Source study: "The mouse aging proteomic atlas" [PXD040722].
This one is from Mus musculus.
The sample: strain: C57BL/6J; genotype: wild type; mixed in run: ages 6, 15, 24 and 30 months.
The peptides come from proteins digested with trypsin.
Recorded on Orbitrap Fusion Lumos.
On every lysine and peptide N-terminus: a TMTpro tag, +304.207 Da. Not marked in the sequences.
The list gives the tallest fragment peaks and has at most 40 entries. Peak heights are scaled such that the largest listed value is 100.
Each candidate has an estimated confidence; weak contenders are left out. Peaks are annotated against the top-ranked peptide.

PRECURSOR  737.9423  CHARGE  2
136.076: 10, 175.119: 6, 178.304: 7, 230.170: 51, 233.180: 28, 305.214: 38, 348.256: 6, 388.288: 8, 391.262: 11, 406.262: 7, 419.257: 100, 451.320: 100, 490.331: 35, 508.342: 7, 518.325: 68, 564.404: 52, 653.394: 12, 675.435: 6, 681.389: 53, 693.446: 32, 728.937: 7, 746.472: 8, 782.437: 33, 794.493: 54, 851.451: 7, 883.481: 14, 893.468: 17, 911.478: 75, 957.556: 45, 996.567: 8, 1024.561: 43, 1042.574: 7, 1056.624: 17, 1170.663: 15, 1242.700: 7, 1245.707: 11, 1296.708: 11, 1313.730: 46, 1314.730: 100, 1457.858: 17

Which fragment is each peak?
y1 +K (451.320); y2 +I (564.404); y3 +E (693.446); y4 +T (794.493); y5 +Y (957.556); y6 +V (1056.624); b1 +N (419.257); b2 +V (518.325); b3 +Y (681.389); b4 +T (782.437); b5 +E (911.478); b6 +I (1024.561); y3-H2O (675.435); b5-H2O (893.468); a1 (391.262); a2 (490.331); a3 (653.394); a5 (883.481); a6 (996.567); precursor-H2O²⁺ (728.937); immonium Y (136.076); whole tag (305.214)

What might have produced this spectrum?
NVYTEIK
Confidence: 99%

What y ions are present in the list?
y1, y2, y3, y4, y5 and y6.

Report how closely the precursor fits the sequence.
Since the calculated m/z is 737.9417, the error works out to +0.8 ppm.

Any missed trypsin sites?
None were missed.

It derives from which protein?
Inositol 1,4,5-trisphosphate-gated calcium channel ITPR1 (Itpr1, P11881), residues 1389 to 1395 (not unique: other genes encoding it, 2).